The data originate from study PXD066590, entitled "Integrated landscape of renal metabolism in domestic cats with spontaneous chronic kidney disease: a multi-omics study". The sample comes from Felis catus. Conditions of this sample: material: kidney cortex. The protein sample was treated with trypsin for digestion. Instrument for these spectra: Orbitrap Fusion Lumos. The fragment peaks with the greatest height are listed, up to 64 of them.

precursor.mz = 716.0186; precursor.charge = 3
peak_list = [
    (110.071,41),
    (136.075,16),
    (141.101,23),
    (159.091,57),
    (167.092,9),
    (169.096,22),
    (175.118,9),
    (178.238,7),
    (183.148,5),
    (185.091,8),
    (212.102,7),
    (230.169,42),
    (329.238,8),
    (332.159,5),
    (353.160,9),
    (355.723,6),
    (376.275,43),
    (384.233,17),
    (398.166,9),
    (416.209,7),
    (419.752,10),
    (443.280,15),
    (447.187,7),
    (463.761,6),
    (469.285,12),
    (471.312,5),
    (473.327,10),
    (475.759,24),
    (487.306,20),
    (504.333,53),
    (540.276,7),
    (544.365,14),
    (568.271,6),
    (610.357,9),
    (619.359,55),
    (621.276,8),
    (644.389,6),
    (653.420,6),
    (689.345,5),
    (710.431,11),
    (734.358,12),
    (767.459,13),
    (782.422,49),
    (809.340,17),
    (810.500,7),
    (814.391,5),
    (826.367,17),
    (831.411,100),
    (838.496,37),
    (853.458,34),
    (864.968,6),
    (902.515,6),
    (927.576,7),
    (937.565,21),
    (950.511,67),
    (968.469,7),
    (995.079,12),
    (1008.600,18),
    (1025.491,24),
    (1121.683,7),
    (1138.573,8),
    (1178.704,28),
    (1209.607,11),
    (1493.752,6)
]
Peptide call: SGNPNGEGLPSWPAYDQK[TMT6plex] (high)
Chemical formula: C92[13C]4H141N24[15N]O31
Calculated monoisotopic mass: 2145.0330 Da
Matched intensity: 45%
Cleavages seen: 7 of 17
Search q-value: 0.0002
Observed mass: 2145.034 Da
Interpreted peaks: y6 (950.511), imm(W) (159.091), y3 (619.359), y2 (504.333), y4 (782.422), y1 (376.275), whole tag (230.169), y5 (853.458), y6++ (475.759), y2-NH3 (487.306), b9 (826.367), b9-NH3 (809.340), imm(Y) (136.075), internal PNGE (398.166), internal PAYD (447.187), internal PNGEGL (568.271), internal PAY (332.159)